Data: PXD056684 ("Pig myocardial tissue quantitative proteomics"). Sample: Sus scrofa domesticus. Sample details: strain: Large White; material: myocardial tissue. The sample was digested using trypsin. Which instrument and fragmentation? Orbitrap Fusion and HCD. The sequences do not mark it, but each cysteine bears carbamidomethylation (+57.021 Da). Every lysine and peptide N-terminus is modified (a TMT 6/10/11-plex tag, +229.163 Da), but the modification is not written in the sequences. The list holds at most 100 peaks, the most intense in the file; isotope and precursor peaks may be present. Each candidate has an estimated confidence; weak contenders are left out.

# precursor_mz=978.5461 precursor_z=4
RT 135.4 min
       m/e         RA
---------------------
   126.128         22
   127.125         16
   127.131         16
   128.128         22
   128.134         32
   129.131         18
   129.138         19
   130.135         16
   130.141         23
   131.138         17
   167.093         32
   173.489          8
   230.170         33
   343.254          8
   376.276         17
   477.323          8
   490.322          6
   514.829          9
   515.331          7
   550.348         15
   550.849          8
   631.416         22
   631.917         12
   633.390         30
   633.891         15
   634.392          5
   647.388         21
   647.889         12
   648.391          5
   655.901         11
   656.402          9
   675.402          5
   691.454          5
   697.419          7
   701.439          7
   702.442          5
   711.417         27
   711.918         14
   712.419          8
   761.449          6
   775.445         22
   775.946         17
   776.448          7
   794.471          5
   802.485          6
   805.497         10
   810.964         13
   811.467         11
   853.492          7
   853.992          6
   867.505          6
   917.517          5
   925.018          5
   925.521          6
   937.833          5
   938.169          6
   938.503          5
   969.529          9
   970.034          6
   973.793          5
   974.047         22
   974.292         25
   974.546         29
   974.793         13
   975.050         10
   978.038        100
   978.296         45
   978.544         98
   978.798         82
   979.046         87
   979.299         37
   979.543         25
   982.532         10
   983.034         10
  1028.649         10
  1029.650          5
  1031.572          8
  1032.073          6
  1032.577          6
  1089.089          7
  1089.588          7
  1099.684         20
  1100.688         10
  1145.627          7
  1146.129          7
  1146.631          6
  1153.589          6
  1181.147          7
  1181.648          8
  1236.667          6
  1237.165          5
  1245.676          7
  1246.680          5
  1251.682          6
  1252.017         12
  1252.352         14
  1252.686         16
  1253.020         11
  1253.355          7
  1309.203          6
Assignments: none made
Match: not identified